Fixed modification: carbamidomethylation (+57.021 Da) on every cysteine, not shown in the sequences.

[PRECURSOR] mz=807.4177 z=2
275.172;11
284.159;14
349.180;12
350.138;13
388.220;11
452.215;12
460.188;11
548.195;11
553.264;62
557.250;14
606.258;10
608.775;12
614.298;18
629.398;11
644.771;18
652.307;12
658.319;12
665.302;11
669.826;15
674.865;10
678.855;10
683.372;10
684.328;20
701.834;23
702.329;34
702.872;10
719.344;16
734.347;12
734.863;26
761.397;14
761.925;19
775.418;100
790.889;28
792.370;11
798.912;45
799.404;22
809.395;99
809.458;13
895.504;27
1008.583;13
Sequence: M(ox)TTQQLHEQILQK
Estimated probability: 0.99
PTMs: oxidation on M1; Formula: C68H116N20O23S; Error: -2.1 ppm; Explained intensity: 34%; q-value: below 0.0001; Protein match: Orotidine 5'-phosphate decarboxylase (pyrF, A0AAC9GGG7); Protein positions: 1-13; Neutral mass: 1612.821 Da
Peak identities:
mz,ion
275.172,y2
350.138,b3
460.188,b4-H2O
557.250,b9(2+)
606.258,b5
629.398,y5
674.865,y11-NH3(2+)
683.372,y11(2+)
719.344,b6
775.418,precursor-CH4SO(2+)
798.912,precursor-NH3(2+)
895.504,y7
1008.583,y8

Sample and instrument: The specimen is from Flavobacterium sp. F52. Conditions of this sample: material: whole cells; medium: minimal A medium with glucose. Protease for the digest: trypsin. Recorded on Orbitrap Fusion.